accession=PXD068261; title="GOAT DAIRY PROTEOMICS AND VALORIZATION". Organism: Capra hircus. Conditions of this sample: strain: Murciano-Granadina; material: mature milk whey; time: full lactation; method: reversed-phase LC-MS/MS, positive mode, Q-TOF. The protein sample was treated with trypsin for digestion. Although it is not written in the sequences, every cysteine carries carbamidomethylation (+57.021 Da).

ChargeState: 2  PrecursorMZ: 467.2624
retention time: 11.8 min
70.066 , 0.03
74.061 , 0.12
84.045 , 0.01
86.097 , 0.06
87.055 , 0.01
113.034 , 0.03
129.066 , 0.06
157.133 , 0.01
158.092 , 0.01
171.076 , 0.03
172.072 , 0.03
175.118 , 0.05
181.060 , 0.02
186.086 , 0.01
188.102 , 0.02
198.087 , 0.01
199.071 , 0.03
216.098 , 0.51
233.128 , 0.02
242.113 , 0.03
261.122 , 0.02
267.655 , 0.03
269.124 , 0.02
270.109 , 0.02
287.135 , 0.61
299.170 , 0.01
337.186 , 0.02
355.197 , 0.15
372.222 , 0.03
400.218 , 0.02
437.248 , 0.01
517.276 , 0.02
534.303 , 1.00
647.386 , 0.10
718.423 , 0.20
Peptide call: TNAIPYVR
ID confidence: firm, 99%
Modifications: none
Error: +2.4 ppm
Intensity explained: 89%
Bond coverage: 5 of 7
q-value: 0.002
Observed mass: 932.510 Da
Identified fragments: 175.118: y1; 437.248: y3; 534.303: y4; 267.655: y4(2+); 647.386: y5; 718.423: y6; 216.098: b2; 287.135: b3; 400.218: b4; 158.092: y1-17; 517.276: y4-17; 198.087: b2-18; 199.071: b2-17; 269.124: b3-18; 270.109: b3-17; 74.061: a1; 188.102: a2; 372.222: a4; 186.086: internal-NA; 233.128: internal-PY-28; 261.122: internal-PY; 299.170: internal-NAI; 70.066: imm(P); 86.097: imm(L/I); 87.055: imm(N)